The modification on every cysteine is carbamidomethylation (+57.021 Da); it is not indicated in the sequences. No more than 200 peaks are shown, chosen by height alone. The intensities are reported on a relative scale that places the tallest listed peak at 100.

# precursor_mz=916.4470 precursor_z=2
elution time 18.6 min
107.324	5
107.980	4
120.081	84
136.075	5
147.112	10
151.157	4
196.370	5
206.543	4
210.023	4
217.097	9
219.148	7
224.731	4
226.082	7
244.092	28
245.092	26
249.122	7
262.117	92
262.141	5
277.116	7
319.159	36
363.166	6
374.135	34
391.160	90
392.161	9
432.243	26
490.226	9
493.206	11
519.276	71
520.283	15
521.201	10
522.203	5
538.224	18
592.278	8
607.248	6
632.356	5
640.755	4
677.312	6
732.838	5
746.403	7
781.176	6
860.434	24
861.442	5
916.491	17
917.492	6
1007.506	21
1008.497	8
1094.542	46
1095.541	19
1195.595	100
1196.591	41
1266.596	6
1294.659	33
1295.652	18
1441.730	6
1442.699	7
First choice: FNEFVTSFNNISIGDK
Est. probability: 0.99
Also possible: none close
Formula: C83H122N20O27
Precursor error: +0.3 ppm
Backbone bonds with an ion: 14 of 15
Protein match: Poly [ADP-ribose] polymerase (DDB_G0289141, Q54HY5)
Position in protein: 763-778
Organism: Dictyostelium discoideum
Observed mass: 1830.879 Da
Annotation: {"147.11": "y1 +K", "262.14": "y2 +D", "319.16": "y3 +G", "432.24": "y4 +I", "519.28": "y5 +S", "632.36": "y6 +I", "746.40": "y7 +N", "860.43": "y8 +N", "1007.51": "y9 +F", "1094.54": "y10 +S", "1195.60": "y11 +T", "1294.66": "y12 +V", "1441.73": "y13 +F", "262.12": "b2 +FN", "391.16": "b3 +E", "538.22": "b4 +F", "245.09": "b2-NH3", "374.14": "b3-NH3", "521.20": "b4-NH3", "363.17": "a3", "226.08": "internal-NE-H2O", "244.09": "internal-NE", "249.12": "internal-EF-CO", "277.12": "internal-EF", "490.23": "internal-NEFV", "120.08": "imm F", "392.16": "b3 M+1", "520.28": "y5 M+1", "522.20": "b4-NH3 M+1", "861.44": "y8 M+1", "1095.54": "y10 M+1", "1196.59": "y11 M+1", "1295.65": "y12 M+1"}

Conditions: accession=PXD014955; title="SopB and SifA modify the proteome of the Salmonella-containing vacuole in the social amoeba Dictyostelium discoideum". Species in the dataset: Dictyostelium discoideum and Salmonella enterica subsp. enterica serovar Typhimurium str. 14028S. The sample: fraction: gel slice 1. The proteins underwent trypsin digestion. Fragmentation: HCD; instrument: Q Exactive.